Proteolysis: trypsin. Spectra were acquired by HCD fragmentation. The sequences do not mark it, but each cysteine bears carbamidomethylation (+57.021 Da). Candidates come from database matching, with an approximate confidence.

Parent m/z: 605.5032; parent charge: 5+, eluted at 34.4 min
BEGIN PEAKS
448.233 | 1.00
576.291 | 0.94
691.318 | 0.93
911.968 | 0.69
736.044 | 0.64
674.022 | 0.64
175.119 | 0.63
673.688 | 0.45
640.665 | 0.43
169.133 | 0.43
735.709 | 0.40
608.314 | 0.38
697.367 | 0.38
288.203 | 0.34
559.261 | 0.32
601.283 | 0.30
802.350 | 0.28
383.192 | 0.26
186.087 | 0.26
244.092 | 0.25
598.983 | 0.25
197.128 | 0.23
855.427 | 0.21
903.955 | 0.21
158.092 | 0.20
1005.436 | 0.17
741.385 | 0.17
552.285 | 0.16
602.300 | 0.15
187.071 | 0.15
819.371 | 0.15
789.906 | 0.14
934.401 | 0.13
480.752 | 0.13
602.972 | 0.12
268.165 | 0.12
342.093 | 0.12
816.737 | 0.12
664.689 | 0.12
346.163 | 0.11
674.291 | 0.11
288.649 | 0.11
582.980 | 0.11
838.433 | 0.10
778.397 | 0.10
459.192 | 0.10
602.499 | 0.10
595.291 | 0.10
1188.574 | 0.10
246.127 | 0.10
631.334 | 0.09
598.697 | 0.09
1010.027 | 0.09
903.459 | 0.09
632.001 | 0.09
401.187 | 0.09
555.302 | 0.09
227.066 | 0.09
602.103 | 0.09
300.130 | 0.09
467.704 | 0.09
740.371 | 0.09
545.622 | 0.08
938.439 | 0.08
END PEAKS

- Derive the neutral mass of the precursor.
  The calculation (m/z − 1.00728) × 5 returns 3022.480 Da.

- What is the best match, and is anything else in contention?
  NANFKFTDHLKYVMLPVADQDQCIR - 99%

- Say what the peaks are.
  158.092 [a2] | 169.133 [internal-PV-CO] | 175.119 [y1] | 186.087 [b2] | 187.071 [internal-AD] | 197.128 [internal-PV] | 244.092 [internal-DQ] | 268.165 [internal-PVA] | 288.203 [y2] | 288.649 [y4²⁺] | 300.130 [b3] | 346.163 [y5²⁺] | 383.192 [internal-PVAD] | 401.187 [y6-H2O²⁺] | 448.233 [y3] | 459.192 [y7-NH3²⁺] | 467.704 [y7²⁺] | 559.261 [y4-NH3] | 576.291 [y4] | 601.283 [y10²⁺] | 602.103 [parent-NH3⁵⁺] | 602.300 [parent-NH3⁵⁺ 13C] | 602.499 [parent-NH3⁵⁺ 13C2] | 608.314 [b15³⁺] | 640.665 [b16³⁺] | 673.688 [b17³⁺] | 674.022 [b17³⁺ 13C] | 674.291 [y5-NH3] | 691.318 [y5] | 697.367 [b18³⁺] | 735.709 [b19³⁺] | 736.044 [b19³⁺ 13C] | 740.371 [b12²⁺] | 778.397 [b20³⁺] | 789.906 [b13²⁺] | 802.350 [y6-NH3] | 816.737 [b21³⁺] | 819.371 [y6] | 855.427 [b14²⁺] | 903.459 [b15-NH3²⁺] | 911.968 [b15²⁺] | 934.401 [y7] | 938.439 [b8] | 1005.436 [y8] | 1010.027 [b17²⁺] | 1188.574 [b10]